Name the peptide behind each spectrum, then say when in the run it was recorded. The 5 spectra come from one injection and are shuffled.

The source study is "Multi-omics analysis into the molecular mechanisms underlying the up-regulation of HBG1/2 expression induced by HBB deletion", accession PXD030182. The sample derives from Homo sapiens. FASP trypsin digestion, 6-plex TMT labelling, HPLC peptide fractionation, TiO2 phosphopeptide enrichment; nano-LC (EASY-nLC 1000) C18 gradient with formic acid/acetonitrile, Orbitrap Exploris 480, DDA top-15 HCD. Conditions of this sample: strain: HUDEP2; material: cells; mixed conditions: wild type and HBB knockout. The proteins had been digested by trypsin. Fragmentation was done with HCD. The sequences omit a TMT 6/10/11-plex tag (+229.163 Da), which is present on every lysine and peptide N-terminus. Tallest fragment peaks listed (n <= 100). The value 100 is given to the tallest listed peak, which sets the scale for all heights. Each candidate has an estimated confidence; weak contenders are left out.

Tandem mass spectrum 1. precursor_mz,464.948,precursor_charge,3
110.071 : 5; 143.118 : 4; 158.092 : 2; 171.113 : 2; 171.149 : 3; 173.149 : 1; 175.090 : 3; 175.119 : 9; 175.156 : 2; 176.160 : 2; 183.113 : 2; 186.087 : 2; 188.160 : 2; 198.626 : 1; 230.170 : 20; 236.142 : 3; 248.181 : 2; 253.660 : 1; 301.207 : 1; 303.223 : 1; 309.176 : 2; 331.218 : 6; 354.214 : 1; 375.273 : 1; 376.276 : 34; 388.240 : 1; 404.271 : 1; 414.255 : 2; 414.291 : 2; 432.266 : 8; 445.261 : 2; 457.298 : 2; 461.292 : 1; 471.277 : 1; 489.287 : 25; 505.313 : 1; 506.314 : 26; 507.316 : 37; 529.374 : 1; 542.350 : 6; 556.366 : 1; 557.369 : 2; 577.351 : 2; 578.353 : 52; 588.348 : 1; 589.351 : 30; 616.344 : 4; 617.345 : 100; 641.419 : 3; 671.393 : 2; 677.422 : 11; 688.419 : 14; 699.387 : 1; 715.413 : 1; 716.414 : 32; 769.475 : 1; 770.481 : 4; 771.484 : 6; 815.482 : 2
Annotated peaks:
ion	m/z
y1	376.276
y2	507.316
y3	578.353
y4	677.422
b1	331.218
b2	432.266
b3	489.287
b4	617.345
b5	716.414
b6	815.482
b2-H2O	414.255
b3-H2O	471.277
b5-NH3	699.387
a1	303.223
a2	404.271
a3	461.292
a4	589.351
a5	688.419
internal VA-CO	143.118
internal GQ-CO	158.092
internal VA	171.113
internal GQ	186.087
intact tag	230.170
Likeliest peptide: TTGQVVAMK
Match probability: 99%
Retention time: 58.3 min

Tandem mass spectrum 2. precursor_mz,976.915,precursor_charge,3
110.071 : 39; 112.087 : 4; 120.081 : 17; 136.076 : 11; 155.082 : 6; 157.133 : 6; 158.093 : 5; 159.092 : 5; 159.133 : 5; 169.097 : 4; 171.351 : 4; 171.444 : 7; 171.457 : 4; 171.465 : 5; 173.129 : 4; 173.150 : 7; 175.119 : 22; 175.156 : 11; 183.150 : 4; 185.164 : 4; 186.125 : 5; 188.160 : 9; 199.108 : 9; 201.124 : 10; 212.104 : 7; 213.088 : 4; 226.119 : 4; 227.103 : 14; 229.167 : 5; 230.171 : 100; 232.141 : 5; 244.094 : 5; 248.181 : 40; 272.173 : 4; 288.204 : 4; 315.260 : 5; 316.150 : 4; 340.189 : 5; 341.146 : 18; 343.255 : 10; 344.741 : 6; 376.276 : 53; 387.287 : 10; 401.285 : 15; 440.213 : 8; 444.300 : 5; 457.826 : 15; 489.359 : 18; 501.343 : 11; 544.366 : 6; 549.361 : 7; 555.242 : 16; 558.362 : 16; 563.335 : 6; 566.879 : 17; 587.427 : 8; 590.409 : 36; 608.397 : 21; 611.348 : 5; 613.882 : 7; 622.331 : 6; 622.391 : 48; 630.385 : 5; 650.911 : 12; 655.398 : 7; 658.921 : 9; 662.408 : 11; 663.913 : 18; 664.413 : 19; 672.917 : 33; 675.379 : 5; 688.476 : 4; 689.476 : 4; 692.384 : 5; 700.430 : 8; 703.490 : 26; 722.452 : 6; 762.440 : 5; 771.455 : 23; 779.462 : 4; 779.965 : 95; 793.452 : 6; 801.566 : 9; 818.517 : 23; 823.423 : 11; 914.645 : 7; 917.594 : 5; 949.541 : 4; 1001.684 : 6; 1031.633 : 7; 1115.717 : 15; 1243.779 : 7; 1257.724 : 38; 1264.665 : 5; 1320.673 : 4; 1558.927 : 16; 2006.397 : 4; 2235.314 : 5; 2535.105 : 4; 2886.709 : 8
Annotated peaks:
ion	m/z
y1	376.276
y2	489.359
y3	590.409
y4	703.490
y5	818.517
y6	917.594
y7	1031.633
y9	1257.724
b1	587.427
b2	688.476
b2++	344.741
b3	801.566
b3++	401.285
b4	914.645
b4++	457.826
b5	1001.684
b5++	501.343
b6	1115.717
b6++	558.362
b7	1243.779
b7++	622.391
b8++	672.917
b9++	722.452
b10	1558.927
b10++	779.965
b6-H2O++	549.361
b7-NH3++	613.882
b8-H2O++	663.913
b8-NH3++	664.413
b10-NH3++	771.455
internal LS-CO	173.129
internal PE-CO	199.108
internal LS	201.124
internal PE	227.103
internal EN	244.094
internal TVD	316.150
internal IPE	340.189
internal PEN	341.146
internal PENV	440.213
internal PENVD	555.242
intact tag	230.171
Likeliest peptide: KTILSNQTVDIPENVDITLK
Match probability: 99%
Retention time: 104.9 min

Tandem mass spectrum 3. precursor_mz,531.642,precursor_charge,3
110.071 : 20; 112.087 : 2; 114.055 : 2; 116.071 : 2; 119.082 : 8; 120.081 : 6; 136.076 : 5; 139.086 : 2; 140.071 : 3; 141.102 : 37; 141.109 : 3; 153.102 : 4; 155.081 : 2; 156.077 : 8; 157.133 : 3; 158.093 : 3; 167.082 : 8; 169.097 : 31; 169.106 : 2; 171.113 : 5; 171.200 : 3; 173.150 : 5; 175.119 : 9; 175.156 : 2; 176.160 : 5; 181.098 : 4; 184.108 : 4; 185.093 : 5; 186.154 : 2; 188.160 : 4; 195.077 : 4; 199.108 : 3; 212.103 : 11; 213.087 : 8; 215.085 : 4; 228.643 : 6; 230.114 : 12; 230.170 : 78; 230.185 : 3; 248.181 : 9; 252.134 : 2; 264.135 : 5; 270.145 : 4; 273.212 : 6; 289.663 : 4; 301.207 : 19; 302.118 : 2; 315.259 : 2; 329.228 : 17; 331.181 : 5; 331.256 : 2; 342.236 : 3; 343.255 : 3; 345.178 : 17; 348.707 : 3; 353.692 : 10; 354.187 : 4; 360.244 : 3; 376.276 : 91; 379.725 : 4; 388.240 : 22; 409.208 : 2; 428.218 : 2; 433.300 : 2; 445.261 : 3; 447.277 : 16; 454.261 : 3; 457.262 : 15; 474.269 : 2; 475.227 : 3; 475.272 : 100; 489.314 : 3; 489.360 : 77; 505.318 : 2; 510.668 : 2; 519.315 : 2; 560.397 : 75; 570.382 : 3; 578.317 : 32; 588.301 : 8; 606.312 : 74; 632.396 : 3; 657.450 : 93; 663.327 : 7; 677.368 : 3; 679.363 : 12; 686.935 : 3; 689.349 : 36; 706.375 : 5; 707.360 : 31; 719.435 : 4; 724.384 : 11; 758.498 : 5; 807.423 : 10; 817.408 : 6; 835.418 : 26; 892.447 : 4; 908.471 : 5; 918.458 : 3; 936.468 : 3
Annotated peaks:
ion	m/z
y1	376.276
y2	489.360
y3	560.397
y4	657.450
y4++	329.228
y5	758.498
b1	301.207
b2	388.240
b3	475.272
b4	606.312
b5	707.360
b6	835.418
b7	936.468
b3-H2O	457.262
b4-H2O	588.301
b5-H2O	689.349
b6-H2O	817.408
b7-H2O	918.458
a1	273.212
a2	360.244
a3	447.277
a4	578.317
a5	679.363
a6	807.423
a7	908.471
internal PA-CO	141.102
internal PA	169.097
internal TP-CO	171.113
internal TP-H2O	181.098
internal TP	199.108
internal TQ-H2O	212.103
internal TQ	230.114
internal TPA-H2O	252.134
internal TPA	270.145
intact tag	230.170
Likeliest peptide: ASSMTQTPALK
Match probability: 99%
Retention time: 61.4 min

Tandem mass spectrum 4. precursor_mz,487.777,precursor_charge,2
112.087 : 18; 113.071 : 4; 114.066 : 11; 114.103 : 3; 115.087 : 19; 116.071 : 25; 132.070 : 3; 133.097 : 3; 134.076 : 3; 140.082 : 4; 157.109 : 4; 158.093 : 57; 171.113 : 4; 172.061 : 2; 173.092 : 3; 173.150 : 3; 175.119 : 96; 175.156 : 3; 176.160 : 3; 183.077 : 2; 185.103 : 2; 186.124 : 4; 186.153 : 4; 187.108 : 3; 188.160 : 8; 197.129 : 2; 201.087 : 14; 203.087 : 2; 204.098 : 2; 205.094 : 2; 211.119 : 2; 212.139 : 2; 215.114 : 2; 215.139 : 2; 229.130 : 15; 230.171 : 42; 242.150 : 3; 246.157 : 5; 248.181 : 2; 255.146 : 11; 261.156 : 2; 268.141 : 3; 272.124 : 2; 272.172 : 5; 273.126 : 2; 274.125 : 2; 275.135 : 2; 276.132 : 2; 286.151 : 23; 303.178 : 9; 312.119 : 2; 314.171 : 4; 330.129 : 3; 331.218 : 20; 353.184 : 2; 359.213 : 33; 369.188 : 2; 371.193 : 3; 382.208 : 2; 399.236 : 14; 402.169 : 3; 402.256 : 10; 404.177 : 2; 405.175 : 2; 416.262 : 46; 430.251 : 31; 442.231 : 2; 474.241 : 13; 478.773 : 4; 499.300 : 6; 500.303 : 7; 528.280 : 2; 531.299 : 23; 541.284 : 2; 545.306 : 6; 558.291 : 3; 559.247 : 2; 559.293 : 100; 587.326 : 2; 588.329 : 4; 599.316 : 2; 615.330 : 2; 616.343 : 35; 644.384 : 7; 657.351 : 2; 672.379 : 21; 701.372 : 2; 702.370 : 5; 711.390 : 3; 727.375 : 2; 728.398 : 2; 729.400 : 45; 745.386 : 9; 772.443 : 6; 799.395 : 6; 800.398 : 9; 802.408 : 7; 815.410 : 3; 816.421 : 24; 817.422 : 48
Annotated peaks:
ion	m/z
y1	175.119
y2	246.157
y3	303.178
y4	416.262
y5	545.306
y6	616.343
b1	359.213
b2	430.251
b3	559.293
b4	672.379
b5	729.400
y1-H2O	157.109
y1-NH3	158.093
y2-NH3	229.130
y3-NH3	286.151
y4-NH3	399.236
y5-NH3	528.280
y6-NH3	599.316
b3-H2O	541.284
b5-H2O	711.390
a1	331.218
a2	402.256
a3	531.299
a4	644.384
precursor-H2O++	478.773
internal LG	171.113
internal AE-CO	173.092
internal AE-H2O	183.077
internal AE	201.087
internal LGA	242.150
internal AEL	314.171
internal AELG	371.193
imm. R-NH3	112.087
intact tag	230.171
Likeliest peptide: EAELGAR
Match probability: 99%
Retention time: 29.0 min

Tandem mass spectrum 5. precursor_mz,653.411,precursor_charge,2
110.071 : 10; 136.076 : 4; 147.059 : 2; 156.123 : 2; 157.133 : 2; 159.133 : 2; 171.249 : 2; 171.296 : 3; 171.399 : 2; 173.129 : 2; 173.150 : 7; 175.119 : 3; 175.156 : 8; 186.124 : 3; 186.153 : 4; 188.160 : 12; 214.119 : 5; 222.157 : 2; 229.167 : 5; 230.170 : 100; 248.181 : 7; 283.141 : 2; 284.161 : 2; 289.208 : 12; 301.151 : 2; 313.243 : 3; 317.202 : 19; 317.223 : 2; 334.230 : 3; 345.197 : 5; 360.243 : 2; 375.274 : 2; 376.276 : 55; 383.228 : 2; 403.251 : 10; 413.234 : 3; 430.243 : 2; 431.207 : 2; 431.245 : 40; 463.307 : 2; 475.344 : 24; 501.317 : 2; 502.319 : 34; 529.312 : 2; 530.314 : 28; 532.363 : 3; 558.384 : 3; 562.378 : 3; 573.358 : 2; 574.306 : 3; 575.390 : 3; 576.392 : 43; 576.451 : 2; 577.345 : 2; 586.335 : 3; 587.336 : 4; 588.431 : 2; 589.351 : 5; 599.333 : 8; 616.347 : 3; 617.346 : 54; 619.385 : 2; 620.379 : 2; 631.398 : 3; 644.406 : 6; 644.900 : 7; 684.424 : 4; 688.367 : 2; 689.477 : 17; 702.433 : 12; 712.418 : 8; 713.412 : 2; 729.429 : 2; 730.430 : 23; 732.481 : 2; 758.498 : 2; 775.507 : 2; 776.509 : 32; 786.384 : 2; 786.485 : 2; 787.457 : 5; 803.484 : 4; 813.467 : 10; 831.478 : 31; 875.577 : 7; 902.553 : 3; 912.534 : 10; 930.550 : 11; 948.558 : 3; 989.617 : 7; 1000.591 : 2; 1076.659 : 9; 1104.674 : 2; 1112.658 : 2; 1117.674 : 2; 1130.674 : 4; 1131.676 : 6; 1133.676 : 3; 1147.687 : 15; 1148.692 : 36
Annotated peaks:
ion	m/z
y1	376.276
y2	475.344
y3	576.392
y4	689.477
y5	776.509
y6	875.577
y7	989.617
b1	317.202
b2	431.245
b3	530.314
b4	617.346
b5	730.430
b6	831.478
b7	930.550
y3-H2O	558.384
y5-H2O	758.498
b2-H2O	413.234
b4-H2O	599.333
b5-H2O	712.418
b6-H2O	813.467
b7-H2O	912.534
a1	289.208
a2	403.251
a3	502.319
a4	589.351
a5	702.433
a6	803.484
a7	902.553
precursor-H2O++	644.406
precursor-NH3++	644.900
internal NV-CO	186.124
internal NV	214.119
internal NVS-H2O	283.141
internal NVS	301.151
intact tag	230.170
Likeliest peptide: SNVSITVK
Match probability: 99%
Retention time: 61.3 min